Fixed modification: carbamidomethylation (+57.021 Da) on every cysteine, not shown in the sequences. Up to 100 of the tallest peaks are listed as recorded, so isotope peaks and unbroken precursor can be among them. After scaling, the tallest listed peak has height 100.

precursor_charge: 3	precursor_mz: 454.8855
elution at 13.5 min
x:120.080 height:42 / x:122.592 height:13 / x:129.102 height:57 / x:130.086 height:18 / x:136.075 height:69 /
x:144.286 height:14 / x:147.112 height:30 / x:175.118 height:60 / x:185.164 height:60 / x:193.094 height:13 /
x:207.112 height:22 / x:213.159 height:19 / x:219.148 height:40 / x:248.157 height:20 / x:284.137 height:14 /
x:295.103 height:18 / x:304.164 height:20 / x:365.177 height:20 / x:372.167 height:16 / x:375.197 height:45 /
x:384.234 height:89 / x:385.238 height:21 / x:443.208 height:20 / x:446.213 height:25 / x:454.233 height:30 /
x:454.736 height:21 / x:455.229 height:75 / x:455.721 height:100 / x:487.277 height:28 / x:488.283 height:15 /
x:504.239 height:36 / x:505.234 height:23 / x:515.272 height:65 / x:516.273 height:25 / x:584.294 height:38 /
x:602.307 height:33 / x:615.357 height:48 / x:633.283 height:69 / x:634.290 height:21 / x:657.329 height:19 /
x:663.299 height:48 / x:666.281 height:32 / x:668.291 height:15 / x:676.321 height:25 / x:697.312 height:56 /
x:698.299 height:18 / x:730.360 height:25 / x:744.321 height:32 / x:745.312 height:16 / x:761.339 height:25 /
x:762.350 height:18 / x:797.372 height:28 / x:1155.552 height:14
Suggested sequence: RLNMSQEEAER
Confidence: almost certain, 99%
Modifications: none
Theoretical neutral mass: 1361.6358 Da
Precursor error: -0.8 ppm
Explained intensity: 38%
Backbone bonds with an ion: 8 of 10
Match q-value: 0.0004
Protein match: Eukaryotic translation initiation factor 3 subunit E (eif-3.E, O61820)
Protein positions: 357-367
Organism: Caenorhabditis elegans
Precursor neutral mass: 1361.635 Da
Order not shown by the fragments: R1-N3
Fragment matches:
mz,ion
384.234,b3
633.283,y5
515.272,b4
175.118,y1
375.197,y3
584.294,b5-H2O
504.239,y4
602.307,b5
744.321,y6-NH3
487.277,a4
516.273,b4 isotope
730.360,b6
761.339,y6
634.290,y5 isotope
385.238,b3 isotope
304.164,y2
372.167,y6-H2O++
488.283,a4 isotope

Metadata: The specimen is from Caenorhabditis elegans. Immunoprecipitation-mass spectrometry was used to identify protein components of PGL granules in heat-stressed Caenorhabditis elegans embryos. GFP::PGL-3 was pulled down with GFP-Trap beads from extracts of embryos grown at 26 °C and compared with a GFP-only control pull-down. Recorded for this sample: material: embryos; treatment: heat stress (26 °C); extract: GFP-Trap immunoprecipitation. Protein cleavage by trypsin. Fragmentation was carried out by HCD, with Orbitrap Exploris 480 as the instrument.